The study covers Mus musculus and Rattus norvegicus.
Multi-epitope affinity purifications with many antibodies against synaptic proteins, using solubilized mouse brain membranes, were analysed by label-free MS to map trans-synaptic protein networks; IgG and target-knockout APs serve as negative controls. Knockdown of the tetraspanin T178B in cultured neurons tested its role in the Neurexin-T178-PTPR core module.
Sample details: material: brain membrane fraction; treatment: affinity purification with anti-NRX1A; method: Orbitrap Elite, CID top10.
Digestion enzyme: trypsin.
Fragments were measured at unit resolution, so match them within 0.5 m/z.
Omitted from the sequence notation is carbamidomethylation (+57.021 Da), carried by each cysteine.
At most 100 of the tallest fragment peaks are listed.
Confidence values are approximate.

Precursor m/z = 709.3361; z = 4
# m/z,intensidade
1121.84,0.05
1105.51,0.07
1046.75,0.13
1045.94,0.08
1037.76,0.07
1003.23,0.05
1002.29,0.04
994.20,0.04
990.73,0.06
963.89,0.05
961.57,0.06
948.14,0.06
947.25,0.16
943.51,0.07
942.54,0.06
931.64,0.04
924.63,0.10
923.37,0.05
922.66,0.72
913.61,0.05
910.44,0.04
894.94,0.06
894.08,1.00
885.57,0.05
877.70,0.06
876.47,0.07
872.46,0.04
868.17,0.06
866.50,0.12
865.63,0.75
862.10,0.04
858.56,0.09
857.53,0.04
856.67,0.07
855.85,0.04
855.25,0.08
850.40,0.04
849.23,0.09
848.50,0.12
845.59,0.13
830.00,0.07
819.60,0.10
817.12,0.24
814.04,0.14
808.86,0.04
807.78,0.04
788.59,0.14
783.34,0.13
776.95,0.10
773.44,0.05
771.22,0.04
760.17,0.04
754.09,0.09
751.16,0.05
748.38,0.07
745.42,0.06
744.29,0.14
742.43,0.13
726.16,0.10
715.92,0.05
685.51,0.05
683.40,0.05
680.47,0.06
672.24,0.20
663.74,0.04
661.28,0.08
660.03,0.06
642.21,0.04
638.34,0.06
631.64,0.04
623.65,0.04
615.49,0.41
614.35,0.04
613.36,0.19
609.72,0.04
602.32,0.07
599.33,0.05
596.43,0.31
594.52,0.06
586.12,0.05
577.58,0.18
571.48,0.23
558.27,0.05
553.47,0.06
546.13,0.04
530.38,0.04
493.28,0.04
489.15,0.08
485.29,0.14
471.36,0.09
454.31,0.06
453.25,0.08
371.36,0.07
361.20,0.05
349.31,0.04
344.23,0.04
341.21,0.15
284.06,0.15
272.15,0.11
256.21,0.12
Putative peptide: SSVSQSPAPTYPSDSHYTSLEQNVPR [99%]
Modifications: none | Formula: C121H184N34O45 | Matched intensity: 26% | Cleavages seen: 11 of 25 | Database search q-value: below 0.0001 | Neutral mass: 2833.315 Da | Order not fixed by the main ion series: S1-S4, P7-A8, P9-Y11, D14-L20, N23-V24, P25-R26
Labelled peaks:
ion	m/z
y15^2	865.63
y14^2	817.12
y5	613.36
y15^3	577.58
y16^2 or b18^2	947.25
y4	485.29
b8	744.29
y6	742.43
b3-H2O	256.21
y2	272.15
y20^3	754.09
y18^2	1045.94
b5	489.15
b11	1105.51
b8 13C	745.42
b4	361.20
y13^2	773.44
b6-H2O	558.27
y5 13C	614.35